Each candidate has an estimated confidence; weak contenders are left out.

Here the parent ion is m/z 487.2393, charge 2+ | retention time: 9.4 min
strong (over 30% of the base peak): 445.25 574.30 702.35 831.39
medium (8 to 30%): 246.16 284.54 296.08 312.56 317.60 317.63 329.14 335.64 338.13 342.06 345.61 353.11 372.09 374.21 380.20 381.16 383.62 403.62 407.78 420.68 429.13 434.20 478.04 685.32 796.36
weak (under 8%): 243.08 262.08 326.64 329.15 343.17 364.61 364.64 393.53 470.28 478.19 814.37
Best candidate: AAEQEAQAR
Confidence: 0.99
Modified residues: none
Chemical formula: C38H64N14O16
Cleavages seen: 6 of 8
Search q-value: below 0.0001
Species: Caulobacter vibrioides
Neutral mass: 972.464 Da
Stretches of unproven order: A8-R9
Peaks accounted for:
y2+ 246.16
int(AEQ) 329.15
y6-NH3++ 343.17
y3+ 374.21
y4+ 445.25
y5+ 574.30
y6-NH3+ 685.32
y6+ 702.35
y7-NH3+ 814.37
y7+ 831.39

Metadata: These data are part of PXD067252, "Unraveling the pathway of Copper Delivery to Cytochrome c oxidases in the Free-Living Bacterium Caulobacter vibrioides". Organism of origin: Caulobacter vibrioides NA1000. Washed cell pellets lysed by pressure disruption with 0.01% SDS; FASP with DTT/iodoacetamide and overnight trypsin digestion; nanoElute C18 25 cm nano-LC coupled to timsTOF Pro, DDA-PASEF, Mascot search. Sample details: strain: NA1000; material: whole cells. The proteins underwent trypsin digestion. Data were collected on timsTOF Pro.